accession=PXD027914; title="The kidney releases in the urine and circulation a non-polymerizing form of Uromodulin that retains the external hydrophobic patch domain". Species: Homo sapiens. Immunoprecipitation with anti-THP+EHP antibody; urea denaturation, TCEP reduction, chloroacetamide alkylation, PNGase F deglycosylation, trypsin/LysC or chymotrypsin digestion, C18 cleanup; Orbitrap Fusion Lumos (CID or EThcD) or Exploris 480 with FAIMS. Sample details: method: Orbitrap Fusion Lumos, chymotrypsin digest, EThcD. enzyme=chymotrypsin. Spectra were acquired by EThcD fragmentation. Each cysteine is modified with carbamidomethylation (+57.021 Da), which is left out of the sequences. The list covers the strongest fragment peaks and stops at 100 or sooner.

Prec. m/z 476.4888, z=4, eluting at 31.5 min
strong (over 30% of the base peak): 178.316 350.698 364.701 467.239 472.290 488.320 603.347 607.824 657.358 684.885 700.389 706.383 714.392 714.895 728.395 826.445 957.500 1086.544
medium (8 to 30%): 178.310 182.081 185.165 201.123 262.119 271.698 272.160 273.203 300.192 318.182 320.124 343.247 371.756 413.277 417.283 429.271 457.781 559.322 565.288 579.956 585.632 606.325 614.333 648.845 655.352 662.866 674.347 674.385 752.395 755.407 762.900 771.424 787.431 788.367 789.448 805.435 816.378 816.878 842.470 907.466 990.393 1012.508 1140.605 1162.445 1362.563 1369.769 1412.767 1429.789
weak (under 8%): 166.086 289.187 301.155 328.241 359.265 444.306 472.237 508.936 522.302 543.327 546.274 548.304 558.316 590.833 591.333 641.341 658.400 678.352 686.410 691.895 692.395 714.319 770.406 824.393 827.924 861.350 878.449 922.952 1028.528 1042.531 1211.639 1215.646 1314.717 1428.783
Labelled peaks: 166.086 y(1), 271.698 c(4)²⁺, 273.203 c(2), 328.241 c(5)²⁺, 371.756 c(6)²⁺, 429.271 c(7)²⁺, 457.781 c(8)²⁺, 472.237 prec-NH3⁴⁺, 508.936 c(13)³⁺, 522.302 c(9)²⁺, 546.274 b(14)³⁺, 579.956 b(15)³⁺, 585.632 c(15)³⁺, 590.833 c(10)²⁺, 591.333 c(10)²⁺ M+1, 655.352 c(11)²⁺, 762.900 c(13)²⁺, 816.378 z(14)²⁺, 816.878 z(14)²⁺ M+1, 824.393 y(14)²⁺, 861.350 z(7), 990.393 z(8), 1162.445 z(10), 1362.563 z(12)
Sequences that fit:
* RVRILSDGEHEQSETF (good)
Molecular formula: C80H127N25O29
Calculated monoisotopic mass: 1901.9232 Da
Matched intensity: 11%
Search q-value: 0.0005
Organism: Homo sapiens
Observed mass: 1901.926 Da